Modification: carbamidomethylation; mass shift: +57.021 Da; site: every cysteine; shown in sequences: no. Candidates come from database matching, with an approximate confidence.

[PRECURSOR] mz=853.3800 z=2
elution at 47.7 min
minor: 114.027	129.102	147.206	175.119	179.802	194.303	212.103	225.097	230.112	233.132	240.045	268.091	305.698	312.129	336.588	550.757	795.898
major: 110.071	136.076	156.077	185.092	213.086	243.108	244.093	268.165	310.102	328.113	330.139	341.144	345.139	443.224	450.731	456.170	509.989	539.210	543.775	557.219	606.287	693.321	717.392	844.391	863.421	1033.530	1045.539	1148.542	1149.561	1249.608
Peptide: DPDQTDGLGLSYLSSH isolated at M+1
ID confidence: highly likely
Mods: none
Monoisotopic mass: 1703.7639 Da
Protein: Gelsolin (GSN, P06396)
Protein positions: 398-413
Protein's organism: Homo sapiens
Measured neutral mass: 1704.745 Da (M+1 peak)
Residues the ladder does not order: D1-P2, G7-L8, G9-L10
Ions assigned:
  156.077 y1 +H
  243.108 y2 +S
  330.139 y3 +S
  443.224 y4 +L
  606.287 y5 +Y
  693.321 y6 +S
  863.421 y8 +GL
  1033.530 y10 +GL
  1249.608 y12 +TD
  213.086 b2 +DP
  328.113 b3 +D
  456.170 b4 +Q
  557.219 b5 +T
  225.097 y2-H2O
  312.129 y3-H2O
  310.102 b3-H2O
  539.210 b5-H2O
  185.092 a2
  212.103 int(QT-H2O)
  230.112 int(QT)
  244.093 int(DQ)
  341.144 int(PDQ)
  345.139 int(DQT)
  110.071 imm H
  136.076 imm Y

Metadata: Biological source: Homo sapiens. These are HCD spectra.